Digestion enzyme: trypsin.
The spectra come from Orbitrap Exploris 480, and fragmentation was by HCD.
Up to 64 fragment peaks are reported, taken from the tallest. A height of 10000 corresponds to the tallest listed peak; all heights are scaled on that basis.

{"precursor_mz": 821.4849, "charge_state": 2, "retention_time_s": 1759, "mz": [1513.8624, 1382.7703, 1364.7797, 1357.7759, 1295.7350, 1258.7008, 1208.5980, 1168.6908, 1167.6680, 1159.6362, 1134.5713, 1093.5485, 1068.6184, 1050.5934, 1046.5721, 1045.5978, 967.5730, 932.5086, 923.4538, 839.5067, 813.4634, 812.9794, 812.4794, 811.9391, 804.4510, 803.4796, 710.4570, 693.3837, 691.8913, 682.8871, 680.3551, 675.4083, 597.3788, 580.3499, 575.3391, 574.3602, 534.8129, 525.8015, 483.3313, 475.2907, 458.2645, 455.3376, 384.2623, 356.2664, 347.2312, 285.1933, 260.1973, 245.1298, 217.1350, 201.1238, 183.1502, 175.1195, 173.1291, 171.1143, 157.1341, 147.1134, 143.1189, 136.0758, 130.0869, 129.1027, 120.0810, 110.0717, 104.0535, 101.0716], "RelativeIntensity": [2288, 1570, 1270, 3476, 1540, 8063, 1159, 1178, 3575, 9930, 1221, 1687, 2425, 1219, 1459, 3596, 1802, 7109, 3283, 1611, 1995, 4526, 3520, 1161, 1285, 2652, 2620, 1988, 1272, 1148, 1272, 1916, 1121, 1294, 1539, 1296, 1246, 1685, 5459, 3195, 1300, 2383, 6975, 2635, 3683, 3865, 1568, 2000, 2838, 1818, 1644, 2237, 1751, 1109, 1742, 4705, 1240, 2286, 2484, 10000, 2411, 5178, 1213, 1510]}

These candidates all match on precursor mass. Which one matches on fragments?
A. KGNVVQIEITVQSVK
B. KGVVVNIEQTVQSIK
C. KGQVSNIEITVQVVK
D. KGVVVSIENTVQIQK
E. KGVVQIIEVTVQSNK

Best fit: B

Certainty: 0.99
Fragment ions:
m/z 101.0716: imm Q
m/z 129.1027: y1-H2O
m/z 130.0869: y1-NH3
m/z 147.1134: y1
m/z 173.1291: int TV-CO
m/z 201.1238: int TV
m/z 260.1973: y2
m/z 285.1933: b3
m/z 347.2312: y3
m/z 356.2664: a4
m/z 384.2623: b4
m/z 455.3376: a5
m/z 458.2645: y4-NH3
m/z 475.2907: y4
m/z 483.3313: b5
m/z 525.8015: b10-H2O++
m/z 534.8129: b10++
m/z 574.3602: y5
m/z 575.3391: b11-H2O++
m/z 580.3499: b6-NH3
m/z 597.3788: b6
m/z 675.4083: y6
m/z 682.8871: b13-H2O++
m/z 691.8913: b13++
m/z 710.4570: b7
m/z 812.4794: precursor-H2O++
m/z 812.9794: precursor-NH3++
m/z 839.5067: b8
m/z 932.5086: y8
m/z 967.5730: b9
m/z 1045.5978: y9
m/z 1050.5934: b10-H2O
m/z 1068.6184: b10
m/z 1159.6362: y10
m/z 1167.6680: b11
m/z 1258.7008: y11
m/z 1295.7350: b12
m/z 1357.7759: y12
m/z 1364.7797: b13-H2O
m/z 1382.7703: b13
m/z 1513.8624: y14